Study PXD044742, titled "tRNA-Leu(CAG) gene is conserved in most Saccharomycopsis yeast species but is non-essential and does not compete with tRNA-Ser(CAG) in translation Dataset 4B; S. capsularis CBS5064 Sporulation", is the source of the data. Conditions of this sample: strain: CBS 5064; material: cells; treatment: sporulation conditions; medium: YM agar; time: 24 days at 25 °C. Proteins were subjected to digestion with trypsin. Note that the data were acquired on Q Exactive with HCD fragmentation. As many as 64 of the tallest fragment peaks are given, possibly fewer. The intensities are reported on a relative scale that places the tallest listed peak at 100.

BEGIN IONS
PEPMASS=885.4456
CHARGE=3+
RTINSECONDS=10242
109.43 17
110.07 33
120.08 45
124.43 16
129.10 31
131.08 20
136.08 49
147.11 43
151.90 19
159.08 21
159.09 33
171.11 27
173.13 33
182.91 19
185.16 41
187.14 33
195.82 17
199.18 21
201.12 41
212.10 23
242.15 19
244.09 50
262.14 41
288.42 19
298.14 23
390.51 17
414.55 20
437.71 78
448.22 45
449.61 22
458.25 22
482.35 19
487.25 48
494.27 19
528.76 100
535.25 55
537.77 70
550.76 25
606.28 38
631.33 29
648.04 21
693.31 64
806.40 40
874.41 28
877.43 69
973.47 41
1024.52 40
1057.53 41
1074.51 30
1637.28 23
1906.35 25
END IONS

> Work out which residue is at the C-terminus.
Lysine, symbol K.

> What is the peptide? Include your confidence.
GHSHIVQDVTISADGLFALSASWDK
Probability: 99%

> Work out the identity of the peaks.
147.11 [y1] | 262.14 [y2] | 448.22 [y3] | 535.25 [y4] | 606.28 [y5] | 693.31 [y6] | 806.40 [y7] | 877.43 [y8] | 1024.52 [y9] | 631.33 [b6] | 874.41 [b8] | 437.71 [b8(2+)] | 973.47 [b9] | 487.25 [b9(2+)] | 1074.51 [b10] | 537.77 [b10(2+)] | 129.10 [y1-H2O] | 528.76 [b10-H2O(2+)] | 131.08 [internal SA-CO] | 159.08 [internal SA] | 171.11 [internal GL] | 173.13 [internal VT-CO] | 201.12 [internal VT] | 244.09 [internal QD] | 110.07 [imm. H] | 120.08 [imm. F] | 159.09 [imm. W]